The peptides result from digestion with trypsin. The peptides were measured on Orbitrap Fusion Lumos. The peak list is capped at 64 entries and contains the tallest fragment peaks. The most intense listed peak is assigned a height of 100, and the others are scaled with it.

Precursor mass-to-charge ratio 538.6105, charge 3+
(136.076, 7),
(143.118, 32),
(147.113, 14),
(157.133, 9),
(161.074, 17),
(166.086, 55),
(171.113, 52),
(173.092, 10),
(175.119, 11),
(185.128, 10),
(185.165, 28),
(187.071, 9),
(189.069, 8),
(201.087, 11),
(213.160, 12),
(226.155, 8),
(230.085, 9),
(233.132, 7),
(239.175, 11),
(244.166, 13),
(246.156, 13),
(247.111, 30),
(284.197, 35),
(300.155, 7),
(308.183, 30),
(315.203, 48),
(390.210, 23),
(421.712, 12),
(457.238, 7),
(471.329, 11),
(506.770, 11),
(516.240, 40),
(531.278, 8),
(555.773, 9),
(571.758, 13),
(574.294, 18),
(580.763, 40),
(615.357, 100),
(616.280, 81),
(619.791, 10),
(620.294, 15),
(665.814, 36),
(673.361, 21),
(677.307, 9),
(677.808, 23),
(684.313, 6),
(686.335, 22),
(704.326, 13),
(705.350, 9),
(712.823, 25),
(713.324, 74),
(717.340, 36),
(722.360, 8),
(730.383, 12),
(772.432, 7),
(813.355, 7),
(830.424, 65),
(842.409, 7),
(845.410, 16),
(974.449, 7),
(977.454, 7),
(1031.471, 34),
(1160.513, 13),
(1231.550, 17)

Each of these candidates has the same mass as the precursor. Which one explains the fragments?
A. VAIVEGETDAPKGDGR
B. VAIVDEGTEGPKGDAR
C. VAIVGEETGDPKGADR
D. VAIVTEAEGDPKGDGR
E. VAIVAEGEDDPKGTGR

Which one? E, VAIVAEGEDDPKGTGR. Number of matched b and y ions: 7 for A, 8 for B, 7 for C, 7 for D and 17 for E.

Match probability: 99%
Peak assignments:
y1 175.119
y4 390.210
y6 615.357
y6^2 308.183
y7 730.383
y8 845.410
y9 974.449
y10 1031.471
y10^2 516.240
y11 1160.513
y11^2 580.763
y12 1231.550
y12^2 616.280
y13^2 665.814
y14^2 722.360
b2 171.113
b3 284.197
y11-H2O^2 571.758
a2 143.118
AI-CO internal 157.133
AE-CO internal 173.092
AI internal 185.128
IV-CO internal 185.165
EG internal 187.071
AE internal 201.087
IV internal 213.160
PK internal 226.155
VAE internal 300.155